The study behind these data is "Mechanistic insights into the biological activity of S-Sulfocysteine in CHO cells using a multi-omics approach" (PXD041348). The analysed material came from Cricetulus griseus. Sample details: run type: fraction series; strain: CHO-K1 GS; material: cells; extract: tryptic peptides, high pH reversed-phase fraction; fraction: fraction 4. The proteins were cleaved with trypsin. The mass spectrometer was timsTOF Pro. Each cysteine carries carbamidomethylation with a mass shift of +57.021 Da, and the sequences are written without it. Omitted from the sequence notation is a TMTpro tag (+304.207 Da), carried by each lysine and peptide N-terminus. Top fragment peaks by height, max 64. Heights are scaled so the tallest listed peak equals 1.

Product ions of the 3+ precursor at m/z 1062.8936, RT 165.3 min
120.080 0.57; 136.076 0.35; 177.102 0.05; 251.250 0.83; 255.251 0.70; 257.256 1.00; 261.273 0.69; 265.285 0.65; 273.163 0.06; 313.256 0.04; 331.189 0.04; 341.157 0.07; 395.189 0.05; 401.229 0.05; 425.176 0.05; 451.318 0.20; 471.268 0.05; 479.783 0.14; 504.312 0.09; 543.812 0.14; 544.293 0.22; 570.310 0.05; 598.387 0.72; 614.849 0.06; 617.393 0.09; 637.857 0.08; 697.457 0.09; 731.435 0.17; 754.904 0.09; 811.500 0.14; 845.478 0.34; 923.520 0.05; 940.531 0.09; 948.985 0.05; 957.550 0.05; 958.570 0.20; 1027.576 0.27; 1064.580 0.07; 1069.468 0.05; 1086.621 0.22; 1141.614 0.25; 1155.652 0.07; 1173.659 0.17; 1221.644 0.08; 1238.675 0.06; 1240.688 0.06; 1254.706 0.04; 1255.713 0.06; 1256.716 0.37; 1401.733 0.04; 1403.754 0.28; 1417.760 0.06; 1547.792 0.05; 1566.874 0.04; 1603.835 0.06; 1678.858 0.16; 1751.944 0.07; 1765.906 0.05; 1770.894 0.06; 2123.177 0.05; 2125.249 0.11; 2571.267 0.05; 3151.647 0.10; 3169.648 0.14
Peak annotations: 451.32 is y1 +K; 598.39 is y2 +F; 697.46 is y3 +V; 811.50 is y4 +N; 940.53 is y5 +E; 1027.58 is y6 +S; 1141.61 is y7 +N; 1254.71 is y8 +I; 1417.76 is y9 +Y; 1678.86 is y12 +GFG; 1765.91 is y13 +S; 504.31 is b2 +QA; 617.39 is b3 +L; 731.44 is b4 +N; 845.48 is b5 +N; 958.57 is b6 +L; 1086.62 is b7 +Q; 1173.66 is b8 +S; 923.52 is y5-NH3; 1603.84 is y11-H2O; 1155.65 is b8-H2O; 1403.75 is b10-H2O; 1547.79 is b12-H2O; 2571.27 is b21-H2O; 120.08 is F immonium; 136.08 is Y immonium; 1255.71 is y8 isotope
Putative IDs:
1. QALNNLQSTFSGFGYINSENVFK (prob. 99%)
Matched intensity: 43%; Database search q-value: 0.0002; Observed mass: 3185.659 Da